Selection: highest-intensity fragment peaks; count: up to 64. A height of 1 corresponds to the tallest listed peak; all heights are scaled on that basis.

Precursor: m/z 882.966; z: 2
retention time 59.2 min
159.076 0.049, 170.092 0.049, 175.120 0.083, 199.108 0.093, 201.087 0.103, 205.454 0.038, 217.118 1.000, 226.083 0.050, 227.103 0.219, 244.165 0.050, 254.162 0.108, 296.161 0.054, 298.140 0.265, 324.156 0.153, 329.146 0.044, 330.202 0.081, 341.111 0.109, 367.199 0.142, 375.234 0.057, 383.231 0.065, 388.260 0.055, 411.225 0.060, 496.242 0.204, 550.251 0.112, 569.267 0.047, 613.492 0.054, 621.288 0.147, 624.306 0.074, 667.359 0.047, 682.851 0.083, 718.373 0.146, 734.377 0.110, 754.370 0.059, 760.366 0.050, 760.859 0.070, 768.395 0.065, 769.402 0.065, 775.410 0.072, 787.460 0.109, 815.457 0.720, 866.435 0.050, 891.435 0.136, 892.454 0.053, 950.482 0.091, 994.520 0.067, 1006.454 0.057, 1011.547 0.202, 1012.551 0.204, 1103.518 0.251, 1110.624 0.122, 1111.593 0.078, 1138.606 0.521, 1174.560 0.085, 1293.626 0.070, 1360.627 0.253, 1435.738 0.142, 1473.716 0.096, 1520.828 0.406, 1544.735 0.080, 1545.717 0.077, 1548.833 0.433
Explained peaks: 217.118: y2 +PT, 330.202: y3 +L, 950.482: y9, 254.162: b2 +RP, 815.457: b8, 1138.606: b11 +PPE, 682.851: b13^2 +PE, 1435.738: b14 +A, 718.373: b14^2, 1548.833: b15 +L, 199.108: y2-H2O, 383.231: y4-H2O, 787.460: a8, 1520.828: a15, 201.087: internal-EA, 227.103: internal-PE, 298.140: internal-PEA, 324.156: internal-PPE, 411.225: internal-PEAL, 550.251: internal-PPEPE, 621.288: internal-PPEPEA
Leading candidate: RPPPAPAQPPEPEALPT
How sure: 0.90
Alternatives: n/a
Formula: C80H125N21O24
Theoretical neutral mass: 1763.9206 Da
Bond coverage: 6 of 16
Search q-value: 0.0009
Source protein: Galactosylgalactosylxylosylprotein 3-beta-glucuronosyltransferase 3 (B3GAT3, O94766)
Order not fixed by the main ion series: R1-P2, P3-Q8, P9-E11, P12-E13, P16-T17

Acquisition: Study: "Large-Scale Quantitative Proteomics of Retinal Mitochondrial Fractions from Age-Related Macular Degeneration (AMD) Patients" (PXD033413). Sampled organism(s): Homo sapiens. Recorded for this sample: material: retinal pigment epithelium, organelle-enriched fraction; clinical group: early AMD (Minnesota Grading System stage 2). Proteins were cut into peptides with trypsin. MS instrument: Orbitrap Fusion Lumos.